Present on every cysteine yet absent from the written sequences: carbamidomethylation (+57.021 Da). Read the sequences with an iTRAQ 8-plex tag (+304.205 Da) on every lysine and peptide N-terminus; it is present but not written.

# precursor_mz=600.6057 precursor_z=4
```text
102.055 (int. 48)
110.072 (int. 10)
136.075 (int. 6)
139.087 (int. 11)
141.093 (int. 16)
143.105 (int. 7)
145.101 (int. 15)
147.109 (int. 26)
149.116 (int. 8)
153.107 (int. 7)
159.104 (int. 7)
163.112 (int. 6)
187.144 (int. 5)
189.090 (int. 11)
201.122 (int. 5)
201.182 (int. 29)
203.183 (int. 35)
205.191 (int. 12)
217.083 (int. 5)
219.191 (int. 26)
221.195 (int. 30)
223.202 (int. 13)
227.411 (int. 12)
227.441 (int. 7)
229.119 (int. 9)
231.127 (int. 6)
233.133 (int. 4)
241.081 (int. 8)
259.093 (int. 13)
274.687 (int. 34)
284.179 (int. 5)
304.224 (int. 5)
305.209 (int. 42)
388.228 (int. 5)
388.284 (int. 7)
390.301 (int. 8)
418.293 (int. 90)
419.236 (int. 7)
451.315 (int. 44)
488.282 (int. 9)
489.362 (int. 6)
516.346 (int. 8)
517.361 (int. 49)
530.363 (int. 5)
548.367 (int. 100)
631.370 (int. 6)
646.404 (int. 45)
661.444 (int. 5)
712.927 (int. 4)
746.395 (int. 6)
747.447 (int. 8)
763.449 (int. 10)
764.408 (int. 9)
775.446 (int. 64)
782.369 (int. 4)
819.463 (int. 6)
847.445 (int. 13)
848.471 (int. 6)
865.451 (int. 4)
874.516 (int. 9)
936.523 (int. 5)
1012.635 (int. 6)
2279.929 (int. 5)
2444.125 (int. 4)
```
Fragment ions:
ion	m/z
y1	451.315
y2	548.367
y2 2+	274.687
y3	661.444
y7 2+	712.927
y8 2+	763.449
b1	418.293
b2	517.361
b3	646.404
b4	775.446
b5	874.516
b9 2+	819.463
a1	390.301
a2	489.362
a4	747.447
int VT	201.122
int VE	229.119
int EE-H2O	241.081
int EE	259.093
int TDDK	764.408
imm. E	102.055
whole tag	305.209
Likeliest peptide: LVEEVTDDKTLPK
Estimated confidence: 99%
Other contenders: none
Precursor error: -6.3 ppm
Share of listed intensity explained: 59%
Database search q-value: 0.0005
Protein: Guanosine-3',5'-bis(diphosphate) 3'-pyrophosphohydrolase MESH1 (HDDC3, A0A452ESY0)
Protein positions: 85-97
Measured neutral mass: 2398.394 Da
Order not fixed by the main ion series: D7-K9

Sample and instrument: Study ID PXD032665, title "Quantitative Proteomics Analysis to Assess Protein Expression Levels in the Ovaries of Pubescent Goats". Source organism: Capra hircus. Sample details: strain: Anhui white goat; material: ovary; itraq mix: prepubertal and pubertal ovaries. The sample was digested using trypsin. Source instrument: Q Exactive HF.